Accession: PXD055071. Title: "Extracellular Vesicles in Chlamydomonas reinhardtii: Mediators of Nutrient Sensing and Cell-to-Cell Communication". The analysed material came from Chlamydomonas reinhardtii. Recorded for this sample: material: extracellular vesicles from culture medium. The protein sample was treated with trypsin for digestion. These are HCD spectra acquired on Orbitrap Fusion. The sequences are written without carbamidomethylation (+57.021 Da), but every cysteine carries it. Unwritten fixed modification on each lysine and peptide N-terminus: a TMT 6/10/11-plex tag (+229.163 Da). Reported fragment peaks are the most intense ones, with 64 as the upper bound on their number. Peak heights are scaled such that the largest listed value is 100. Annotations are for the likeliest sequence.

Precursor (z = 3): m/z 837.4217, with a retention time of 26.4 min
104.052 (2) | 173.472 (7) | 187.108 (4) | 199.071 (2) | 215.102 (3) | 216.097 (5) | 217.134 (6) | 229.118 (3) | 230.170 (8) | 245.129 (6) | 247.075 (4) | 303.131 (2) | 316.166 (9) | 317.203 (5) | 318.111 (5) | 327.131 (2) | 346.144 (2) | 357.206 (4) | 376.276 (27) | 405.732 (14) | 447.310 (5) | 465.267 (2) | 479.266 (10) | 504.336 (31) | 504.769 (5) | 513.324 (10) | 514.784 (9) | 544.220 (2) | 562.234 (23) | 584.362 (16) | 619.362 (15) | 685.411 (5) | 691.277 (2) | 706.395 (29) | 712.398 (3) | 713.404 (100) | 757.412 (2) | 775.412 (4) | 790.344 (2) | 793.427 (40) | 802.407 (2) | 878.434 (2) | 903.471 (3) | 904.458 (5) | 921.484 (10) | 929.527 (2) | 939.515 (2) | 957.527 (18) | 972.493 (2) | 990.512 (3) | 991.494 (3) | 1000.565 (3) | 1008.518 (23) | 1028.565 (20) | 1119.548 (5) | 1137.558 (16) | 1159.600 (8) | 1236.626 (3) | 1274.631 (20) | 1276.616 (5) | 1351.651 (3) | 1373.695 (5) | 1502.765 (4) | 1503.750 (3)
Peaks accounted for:
imm M	104.052
internal DV-28	187.108
internal DV	215.102
internal SQ	216.097
internal PF-28	217.134
internal VE	229.118
cleaved tag	230.170
internal PF	245.129
internal MD	247.075
internal SQS	303.131
internal PFA	316.166
b1	317.203
internal AMD	318.111
internal MDV	346.144
y1	376.276
y2	447.310
y3	504.336
b3	513.324
internal PFAMD	562.234
b4	584.362
y4	619.362
a5	685.411
y5	706.395
b5	713.404
y6-18	775.412
y6	793.427
y7-18	903.471
y7-17	904.458
y7	921.484
a7	929.527
b7-18	939.515
b7	957.527
y8-18	990.512
y8-17	991.494
a8	1000.565
y8	1008.518
b8	1028.565
y9-18	1119.548
y9	1137.558
b9	1159.600
y10	1236.626
b10	1274.631
y11	1351.651
b11	1373.695
What it could be:
- SPVAEPFAMDVESQSSDGAK [99%]
Molecular formula: C102[13C]8H174N24[15N]2O38S | Calculated monoisotopic mass: 2509.2412 Da | Share of listed intensity explained: 86% | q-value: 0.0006 | Taxon: Chlamydomonas reinhardtii | Neutral mass: 2509.243 Da | Order not fixed by the main ion series: P2-V3, P6-F7